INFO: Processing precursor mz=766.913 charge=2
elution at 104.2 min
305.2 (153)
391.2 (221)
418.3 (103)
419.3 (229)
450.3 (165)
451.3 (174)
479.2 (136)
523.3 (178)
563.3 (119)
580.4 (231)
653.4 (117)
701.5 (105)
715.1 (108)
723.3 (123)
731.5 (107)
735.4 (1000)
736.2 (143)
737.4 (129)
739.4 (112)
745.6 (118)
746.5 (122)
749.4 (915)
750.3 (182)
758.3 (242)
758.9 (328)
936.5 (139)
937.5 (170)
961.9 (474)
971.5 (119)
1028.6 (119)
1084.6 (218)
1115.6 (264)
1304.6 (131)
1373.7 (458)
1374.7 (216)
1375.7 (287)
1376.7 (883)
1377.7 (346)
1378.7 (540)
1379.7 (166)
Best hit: (tmtpro)-NSGPYLFFQR
How sure: good, 90%
Modifications: a TMTpro tag on the N-terminus | Formula: C66[13C]7H106N16[15N]2O18 | Calculated mass: 1531.8108 Da | Share of listed intensity explained: 11% | Backbone bonds with an ion: 4 of 9 | From protein: PAX3- and PAX7-binding protein 1 (PAXBP1, Q9Y5B6) | Protein positions: 762-771 | Taxon: Homo sapiens | Stretches of unproven order: S2-G3, P4-L6, F8-R10
What each peak is:
| m/z | ion |
|---|---|
| 391.2 | a1 |
| 419.3 | b1 |
| 450.3 | y3 |
| 563.3 | b3 |
| 580.4 | y4-NH3 |
| 936.5 | b6 |

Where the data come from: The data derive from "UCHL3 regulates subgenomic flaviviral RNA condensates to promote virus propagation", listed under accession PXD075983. Source organism: Homo sapiens. Conditions of this sample: strain: HEK293; material: streptavidin pulldown of cell lysate; extract: biotinylated proteins (BASU proximity labelling, streptavidin enrichment); mixed conditions: ZIKV sfRNA-BoxB or control RNA motif, Zika virus or mock infection. Digest: trypsin. Precursors were fragmented using CID; instrument: Q Exactive HF. Fragment m/z values are accurate only to about 0.5.